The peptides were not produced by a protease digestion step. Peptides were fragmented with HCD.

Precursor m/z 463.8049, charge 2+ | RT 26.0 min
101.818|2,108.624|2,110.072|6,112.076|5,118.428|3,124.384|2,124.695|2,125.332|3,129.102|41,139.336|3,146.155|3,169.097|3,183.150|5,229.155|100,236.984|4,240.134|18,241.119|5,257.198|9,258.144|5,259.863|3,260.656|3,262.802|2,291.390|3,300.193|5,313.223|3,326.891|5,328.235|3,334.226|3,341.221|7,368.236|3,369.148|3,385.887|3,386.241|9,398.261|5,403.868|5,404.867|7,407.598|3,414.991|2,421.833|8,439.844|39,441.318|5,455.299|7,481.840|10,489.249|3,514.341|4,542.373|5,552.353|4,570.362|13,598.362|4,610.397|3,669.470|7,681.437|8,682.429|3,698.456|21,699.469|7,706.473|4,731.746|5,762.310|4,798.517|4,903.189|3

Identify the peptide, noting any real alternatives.
KEKKLAPI
Match probability: 0.99
Next best: -

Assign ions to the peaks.
169.097 (internal-AP), 229.155 (y2), 240.134 (b2-H2O), 241.119 (b2-NH3), 257.198 (internal-KK), 258.144 (b2), 300.193 (y3), 313.223 (internal-KLA), 341.221 (b6-NH3++), 368.236 (b3-H2O), 386.241 (b3), 398.261 (b7++), 441.318 (internal-KKLA), 455.299 (parent-NH3++), 514.341 (b4), 610.397 (b5-NH3), 669.470 (y6), 681.437 (b6-NH3), 698.456 (b6), 798.517 (y7)

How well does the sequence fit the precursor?
With a calculated m/z of 463.8053, the error comes to -0.9 ppm.

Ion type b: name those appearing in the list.
b2, b3, b4, b6 and b7.

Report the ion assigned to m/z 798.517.
m/z: 798.517 | Ion: y7 | Description: the last 7 residues (EKKLAPI), charge 1+